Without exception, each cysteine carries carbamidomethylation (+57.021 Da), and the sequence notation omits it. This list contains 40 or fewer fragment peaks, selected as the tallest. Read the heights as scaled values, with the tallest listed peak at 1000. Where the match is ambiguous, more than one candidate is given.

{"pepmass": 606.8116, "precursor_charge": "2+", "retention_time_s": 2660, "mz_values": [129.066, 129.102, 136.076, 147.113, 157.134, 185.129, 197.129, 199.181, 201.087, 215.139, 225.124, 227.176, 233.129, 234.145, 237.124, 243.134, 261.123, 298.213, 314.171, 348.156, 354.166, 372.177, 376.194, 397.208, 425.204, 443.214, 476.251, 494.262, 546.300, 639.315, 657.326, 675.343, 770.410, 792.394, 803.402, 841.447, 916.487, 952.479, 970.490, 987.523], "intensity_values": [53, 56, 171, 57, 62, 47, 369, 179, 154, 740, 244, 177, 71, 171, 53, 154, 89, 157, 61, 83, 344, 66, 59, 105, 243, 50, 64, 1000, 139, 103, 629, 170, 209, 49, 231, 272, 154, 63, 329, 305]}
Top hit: EIEAIYPYSK
Confidence in the match: 99%
Modified residues: none
Formula: C57H85N11O18
Calculated mass: 1211.6074 Da
Precursor error: +1.0 ppm
Share of listed intensity explained: 73%
Backbone bonds with an ion: 8 of 9
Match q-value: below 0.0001
Protein's organism: Sulfurospirillum multivorans
Observed mass: 1211.609 Da
Order not shown by the fragments: E1-I2
Peak assignments: 147.113 y1+; 234.145 y2+; 397.208 y3+; 494.262 y4+; 657.326 y5+; 770.410 y6+; 841.447 y7+; 970.490 y8+; 243.134 b2+; 372.177 b3+; 443.214 b4+; 129.102 y1-H2O+; 476.251 y4-H2O+; 639.315 y5-H2O+; 952.479 y8-H2O+; 225.124 b2-H2O+; 354.166 b3-H2O+; 425.204 b4-H2O+; 215.139 a2+; 157.134 int. AI-CO; 185.129 int. AI; 201.087 int. EA; 233.129 int. YP-CO; 261.123 int. YP; 314.171 int. IEA; 348.156 int. PYS; 136.076 Y immonium
Probably co-isolated: LLALQEGISNR, 2+, precursor 607.35. Ions: 227.176 b2+; 298.213 b3+; 376.194 y3+; 546.300 y5+; 675.343 y6+; 803.402 y7+; 916.487 y8+; 987.523 y9+

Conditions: Species listed for the study: Sulfurospirillum multivorans and Sulfurospirillum cavolei NBRC 109482. Recorded for this sample: material: cells; extract: crude extract, short SDS gel cleanup. Peptides were produced with trypsin as the protease. Fragmentation was carried out by HCD, with Orbitrap Fusion as the instrument.